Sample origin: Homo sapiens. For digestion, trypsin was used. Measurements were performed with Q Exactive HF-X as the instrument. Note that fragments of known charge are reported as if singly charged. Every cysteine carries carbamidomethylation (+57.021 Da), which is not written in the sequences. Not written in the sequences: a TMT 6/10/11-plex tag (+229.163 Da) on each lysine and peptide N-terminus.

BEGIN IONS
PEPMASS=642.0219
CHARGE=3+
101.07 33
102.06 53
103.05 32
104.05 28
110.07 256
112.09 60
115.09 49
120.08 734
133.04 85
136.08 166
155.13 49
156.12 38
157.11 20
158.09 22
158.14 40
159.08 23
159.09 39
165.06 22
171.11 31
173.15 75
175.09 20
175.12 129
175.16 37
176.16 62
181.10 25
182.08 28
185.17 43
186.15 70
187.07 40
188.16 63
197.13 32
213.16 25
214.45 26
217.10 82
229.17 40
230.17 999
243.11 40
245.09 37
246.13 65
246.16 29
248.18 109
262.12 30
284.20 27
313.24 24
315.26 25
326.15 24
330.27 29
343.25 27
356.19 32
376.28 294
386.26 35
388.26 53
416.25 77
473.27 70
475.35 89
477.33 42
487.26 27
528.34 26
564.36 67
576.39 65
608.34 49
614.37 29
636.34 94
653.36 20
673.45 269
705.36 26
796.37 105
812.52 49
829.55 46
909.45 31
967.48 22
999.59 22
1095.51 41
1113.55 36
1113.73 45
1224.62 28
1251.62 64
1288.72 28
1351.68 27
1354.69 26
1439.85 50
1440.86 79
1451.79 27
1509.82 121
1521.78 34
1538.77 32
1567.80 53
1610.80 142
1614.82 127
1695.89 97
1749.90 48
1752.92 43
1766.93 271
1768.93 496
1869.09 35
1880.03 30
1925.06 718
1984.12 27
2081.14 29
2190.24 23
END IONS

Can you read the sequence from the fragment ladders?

Precursor (3+) at m/z 642.0219: neutral mass 1923.044 Da.

y ladder, read from the C-terminal end, beginning with water plus a proton (19.018):
y1 376.28: +357.26 = K(+229.16)
y2 475.35: +99.07 = V
y3 576.39: +101.04 = T
y4 673.45: +97.06 = P
y5 829.55: +156.10 = R
y? 1288.72: +459.17 = an open gap
y? 1451.79: +163.07 = Y
How far from the last y ion to MH+? 472.26 = possibly D + Q, or E + N, or G + W, after taking off the terminal +229.16 (order not shown)

b ions, from the N-terminus, starting at a proton (1.007):
b1 416.25: +415.24 = W with the terminal +229.16
b2 473.27: +57.02 = G
b3 636.34: +163.07 = Y
b4 796.37: +160.03 = C(+57.02)
b5 909.45: +113.08 = L/I
b? 1095.51: +186.06 = possibly W, or A + D, or E + G (order not shown)
b? 1251.62: +156.11 = R

That gives WGYCL<gap 186.06>RPTVK; these steps do not settle the rest. L stands for leucine or isoleucine, which have the same mass.

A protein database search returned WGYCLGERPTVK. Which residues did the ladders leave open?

186.06: GE, 186.064 by calculation
The whole peptide comes to 1923.044 Da, against 1923.044 measured.

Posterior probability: 0.99
Peak labels: 102.06 = imm. E, 112.09 = imm. R-NH3, 133.04 = imm. C(cam), 136.08 = imm. Y, 159.09 = imm. W, 230.17 = cleaved tag, 376.28 = y1, 388.26 = a1, 416.25 = b1, 473.27 = b2, 475.35 = y2, 576.39 = y3, 608.34 = a3, 636.34 = b3, 673.45 = y4, 796.37 = b4, 812.52 = y5-NH3, 829.55 = y5, 909.45 = b5, 1095.51 = b7, 1251.62 = b8, 1288.72 = y9, 1451.79 = y10